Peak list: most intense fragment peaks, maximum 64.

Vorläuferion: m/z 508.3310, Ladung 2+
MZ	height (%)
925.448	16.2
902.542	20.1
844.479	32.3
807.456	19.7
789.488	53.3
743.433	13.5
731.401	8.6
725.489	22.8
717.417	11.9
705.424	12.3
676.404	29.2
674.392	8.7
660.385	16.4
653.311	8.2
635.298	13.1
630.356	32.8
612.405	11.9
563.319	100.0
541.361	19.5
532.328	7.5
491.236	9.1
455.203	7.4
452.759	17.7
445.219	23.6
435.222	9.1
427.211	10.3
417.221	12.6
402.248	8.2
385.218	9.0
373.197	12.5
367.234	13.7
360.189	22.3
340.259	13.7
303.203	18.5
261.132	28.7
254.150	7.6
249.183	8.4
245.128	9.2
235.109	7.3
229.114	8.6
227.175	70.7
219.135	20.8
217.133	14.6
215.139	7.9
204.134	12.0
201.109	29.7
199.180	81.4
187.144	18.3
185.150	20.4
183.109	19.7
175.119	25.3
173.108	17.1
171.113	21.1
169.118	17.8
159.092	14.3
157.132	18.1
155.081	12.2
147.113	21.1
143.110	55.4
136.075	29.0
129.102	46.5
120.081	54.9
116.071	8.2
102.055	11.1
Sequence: ILLLPYVGK (prob. 0.99)
Modifications: none; Formula: C51H86N10O11; Bond coverage: 6 of 8; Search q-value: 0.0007; Peptide ends: one end was not made by the enzyme
Assigned peaks: 563.319 y5 | 199.180 a2 | 227.175 b2 | 789.488 y7 | 129.102 y1-H2O | 676.404 y6 | 136.075 immonium Y | 360.189 internal-PYV | 147.113 y1 | 303.203 y3 | 340.259 b3 | 204.134 y2

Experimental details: The peptides come from proteins digested with trypsin.